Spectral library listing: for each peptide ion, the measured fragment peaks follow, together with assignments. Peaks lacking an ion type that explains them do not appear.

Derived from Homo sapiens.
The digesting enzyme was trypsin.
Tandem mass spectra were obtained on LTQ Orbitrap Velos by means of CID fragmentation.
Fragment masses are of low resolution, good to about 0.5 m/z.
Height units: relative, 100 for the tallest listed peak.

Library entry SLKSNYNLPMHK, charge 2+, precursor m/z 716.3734
494.26=29 y4-H2O
512.32=91 y4
513.38=25 y4 M+1
616.65=100 y10++
625.43=24 y5
643.33=19 b11++
672.74=12 y11++
676.24=14 b6-NH3
739.25=20 y6
902.57=20 y7 or b8-H2O
920.46=49 b8
921.40=18 b8 M+1
1016.46=27 y8
1085.49=16 y9-H2O
1103.50=63 y9
1104.56=36 y9 M+1
1148.57=16 b10
Chance of being right: 99%